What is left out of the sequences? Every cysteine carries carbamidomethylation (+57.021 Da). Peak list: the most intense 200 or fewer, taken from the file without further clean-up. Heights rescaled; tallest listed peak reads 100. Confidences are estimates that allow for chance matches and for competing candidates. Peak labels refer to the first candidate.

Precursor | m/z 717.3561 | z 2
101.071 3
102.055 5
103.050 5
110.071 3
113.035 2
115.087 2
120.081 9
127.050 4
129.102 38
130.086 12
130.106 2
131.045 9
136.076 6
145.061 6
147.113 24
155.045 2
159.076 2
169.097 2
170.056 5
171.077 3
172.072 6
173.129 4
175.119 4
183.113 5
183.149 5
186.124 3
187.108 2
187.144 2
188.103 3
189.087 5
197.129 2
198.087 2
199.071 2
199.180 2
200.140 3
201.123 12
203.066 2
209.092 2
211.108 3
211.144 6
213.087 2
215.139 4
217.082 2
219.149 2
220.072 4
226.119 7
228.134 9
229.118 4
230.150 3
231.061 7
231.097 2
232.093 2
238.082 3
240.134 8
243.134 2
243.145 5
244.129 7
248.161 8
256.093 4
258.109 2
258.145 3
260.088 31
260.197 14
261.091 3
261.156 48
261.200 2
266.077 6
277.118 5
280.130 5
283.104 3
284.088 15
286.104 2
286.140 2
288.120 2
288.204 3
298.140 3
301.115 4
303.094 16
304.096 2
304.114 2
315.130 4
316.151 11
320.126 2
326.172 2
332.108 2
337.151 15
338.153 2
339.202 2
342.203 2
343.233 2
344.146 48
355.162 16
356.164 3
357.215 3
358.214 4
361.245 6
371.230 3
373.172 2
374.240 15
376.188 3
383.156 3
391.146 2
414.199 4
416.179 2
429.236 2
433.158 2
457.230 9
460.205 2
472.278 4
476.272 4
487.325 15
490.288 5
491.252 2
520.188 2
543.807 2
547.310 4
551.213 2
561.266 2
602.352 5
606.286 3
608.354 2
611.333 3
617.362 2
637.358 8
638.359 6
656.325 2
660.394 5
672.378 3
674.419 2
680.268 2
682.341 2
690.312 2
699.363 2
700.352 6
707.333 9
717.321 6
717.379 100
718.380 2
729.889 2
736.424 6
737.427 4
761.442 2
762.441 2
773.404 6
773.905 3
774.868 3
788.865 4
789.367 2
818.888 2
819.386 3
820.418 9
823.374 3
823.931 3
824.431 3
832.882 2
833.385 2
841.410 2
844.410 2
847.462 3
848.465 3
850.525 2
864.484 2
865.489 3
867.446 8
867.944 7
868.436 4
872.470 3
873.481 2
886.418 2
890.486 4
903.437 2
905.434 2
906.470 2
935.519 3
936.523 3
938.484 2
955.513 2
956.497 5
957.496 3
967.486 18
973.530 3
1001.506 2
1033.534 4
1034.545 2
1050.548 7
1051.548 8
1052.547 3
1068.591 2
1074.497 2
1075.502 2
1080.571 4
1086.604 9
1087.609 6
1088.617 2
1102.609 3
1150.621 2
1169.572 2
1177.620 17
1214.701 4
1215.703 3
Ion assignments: no ion series assigned
Suggested sequence: no peptide assigned

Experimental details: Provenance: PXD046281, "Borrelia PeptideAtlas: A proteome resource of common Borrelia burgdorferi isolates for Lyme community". Source species: Borreliella burgdorferi. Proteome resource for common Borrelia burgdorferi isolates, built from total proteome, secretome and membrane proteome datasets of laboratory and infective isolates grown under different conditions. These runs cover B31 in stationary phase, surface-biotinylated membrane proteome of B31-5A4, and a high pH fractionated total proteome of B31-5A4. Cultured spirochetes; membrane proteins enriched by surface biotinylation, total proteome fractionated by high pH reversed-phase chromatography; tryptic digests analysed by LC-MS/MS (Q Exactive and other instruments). Experimental condition: run type: fraction series; strain: B31-5A4; extract: total proteome, high pH reversed-phase fractionation; fraction: fraction 10.